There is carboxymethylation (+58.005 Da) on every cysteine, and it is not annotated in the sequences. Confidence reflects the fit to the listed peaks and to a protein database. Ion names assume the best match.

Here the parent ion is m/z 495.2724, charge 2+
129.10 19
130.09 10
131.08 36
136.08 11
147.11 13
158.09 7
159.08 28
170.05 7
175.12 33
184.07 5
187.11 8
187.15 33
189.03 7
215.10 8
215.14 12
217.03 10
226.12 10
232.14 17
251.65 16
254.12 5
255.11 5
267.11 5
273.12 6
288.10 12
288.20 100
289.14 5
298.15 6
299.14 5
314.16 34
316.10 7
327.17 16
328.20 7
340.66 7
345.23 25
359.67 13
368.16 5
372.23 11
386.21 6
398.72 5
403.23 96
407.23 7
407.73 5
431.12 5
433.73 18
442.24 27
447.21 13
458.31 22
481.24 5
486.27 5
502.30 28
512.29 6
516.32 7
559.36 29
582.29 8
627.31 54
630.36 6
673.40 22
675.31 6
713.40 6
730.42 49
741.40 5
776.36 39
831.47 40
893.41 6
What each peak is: [(175.12, "y_1 +R"), (232.14, "y_2 +G"), (345.23, "y_3 +L"), (458.31, "y_4 +I"), (559.36, "y_5 +T"), (673.40, "y_6 +N"), (730.42, "y_7 +G"), (831.47, "y_8 +T"), (159.08, "b_2 +SA"), (158.09, "y_1-NH3"), (328.20, "y_3-NH3"), (713.40, "y_7-NH3"), (407.23, "y_8-H2O²⁺"), (407.73, "y_8-NH3²⁺"), (299.14, "b_4-H2O"), (627.31, "b_7-H2O"), (131.08, "a_2"), (486.27, "prec-H2O²⁺"), (255.11, "internal-TGN-H2O"), (273.12, "internal-TGN"), (386.21, "internal-GNTI")]
Possible sequences:
#1 SATGNTILGR, high, 99%
Modifications: none | Elemental formula: C40H72N14O15 | Theoretical neutral mass: 988.5302 Da | Precursor mass error: +0.1 ppm | Share of listed intensity explained: 38% | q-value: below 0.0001 | Source protein: GTPase IMAP family member 8 (Gimap8, Q75N62) | Position in protein: 489-498 | Neutral mass: 988.530 Da

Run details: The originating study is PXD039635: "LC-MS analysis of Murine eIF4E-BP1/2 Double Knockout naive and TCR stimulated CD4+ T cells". Species: Mus musculus. Sample details: material: CD4+ T cells. The protease here was trypsin. The mass spectrometer used for acquisition was Orbitrap Fusion.